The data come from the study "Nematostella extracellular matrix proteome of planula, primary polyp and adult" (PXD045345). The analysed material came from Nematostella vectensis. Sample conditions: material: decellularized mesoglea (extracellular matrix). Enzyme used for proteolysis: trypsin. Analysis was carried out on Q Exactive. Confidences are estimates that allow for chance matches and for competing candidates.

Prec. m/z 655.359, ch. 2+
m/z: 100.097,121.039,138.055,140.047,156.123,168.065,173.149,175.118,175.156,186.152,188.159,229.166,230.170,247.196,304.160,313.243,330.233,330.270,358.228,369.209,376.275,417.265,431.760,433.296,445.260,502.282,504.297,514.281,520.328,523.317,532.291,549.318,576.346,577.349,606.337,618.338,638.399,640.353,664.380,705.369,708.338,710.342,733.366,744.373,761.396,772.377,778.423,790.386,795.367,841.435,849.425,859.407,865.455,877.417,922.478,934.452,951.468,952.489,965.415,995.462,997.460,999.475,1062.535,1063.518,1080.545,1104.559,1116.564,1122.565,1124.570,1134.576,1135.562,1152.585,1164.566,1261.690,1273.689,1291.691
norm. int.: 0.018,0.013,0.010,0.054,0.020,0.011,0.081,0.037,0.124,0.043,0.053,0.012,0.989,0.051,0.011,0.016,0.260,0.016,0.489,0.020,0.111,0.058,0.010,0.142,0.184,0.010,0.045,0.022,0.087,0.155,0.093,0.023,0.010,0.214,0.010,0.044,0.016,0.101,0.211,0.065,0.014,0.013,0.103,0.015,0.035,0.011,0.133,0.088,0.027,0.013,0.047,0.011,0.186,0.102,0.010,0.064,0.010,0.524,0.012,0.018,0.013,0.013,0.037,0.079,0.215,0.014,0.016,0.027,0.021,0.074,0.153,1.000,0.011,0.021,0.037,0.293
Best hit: [TMT6plex]-QSSNSGSGK[TMT6plex]
Confidence: firm
Modifications: a TMT 6/10/11-plex tag on the N-terminus and a TMT 6/10/11-plex tag on K9
Formula: C47[13C]8H94N14[15N]2O20
Monoisotopic mass: 1308.7039 Da
Cleavages seen: 8 of 8
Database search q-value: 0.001
Specificity: one end was not made by the enzyme
Order not shown by the fragments: none
Peaks accounted for: 230.170 [tag ion]; 952.489 [y8]; 358.228 [b1]; 330.233 [a1]; 577.349 [y4]; 664.380 [y5]; 865.455 [y7]; 445.260 [b2]; 433.296 [y2]; 778.423 [y6]; 376.275 [y1]; 733.366 [b5]; 877.417 [b7]; 532.291 [b3]; 790.386 [b6]; 520.328 [y3]; 705.369 [a5]; 417.265 [a2]; 849.425 [a7]; 504.297 [a3]; 761.396 [y6-17]; 514.281 [b3-18]; 859.407 [b7-18]; 772.377 [b6-18]